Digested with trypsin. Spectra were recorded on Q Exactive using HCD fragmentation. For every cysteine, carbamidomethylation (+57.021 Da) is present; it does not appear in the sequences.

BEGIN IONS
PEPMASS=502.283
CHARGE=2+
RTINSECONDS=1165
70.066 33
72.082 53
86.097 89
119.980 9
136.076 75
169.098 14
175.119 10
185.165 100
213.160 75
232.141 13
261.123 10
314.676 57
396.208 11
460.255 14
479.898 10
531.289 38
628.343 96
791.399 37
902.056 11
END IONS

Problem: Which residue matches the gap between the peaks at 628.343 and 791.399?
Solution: Subtraction gives 163.056, which matches the residue mass of tyrosine (Y) (163.063).

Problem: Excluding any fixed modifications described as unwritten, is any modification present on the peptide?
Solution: Modifications to report: none.

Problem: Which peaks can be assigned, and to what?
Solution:
- 175.119: y1+ +R
- 232.141: y2+ +G
- 628.343: y6+
- 314.676: y6++
- 791.399: y7+ +Y
- 396.208: y7++
- 213.160: b2+ +VL
- 185.165: a2+
- 70.066: Imm-P
- 72.082: Imm-V
- 86.097: Imm-L/I
- 136.076: Imm-Y

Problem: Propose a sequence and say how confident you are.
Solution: {"VLYGPLEGR": "85%", "VLYPGLEGR": "10%"}

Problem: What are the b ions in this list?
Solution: b2.

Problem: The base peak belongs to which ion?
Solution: That peak, m/z 185.165, is a2+: the first 2 residues (VL), charge 1+, minus CO.

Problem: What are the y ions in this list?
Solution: y1, y2, y6 and y7.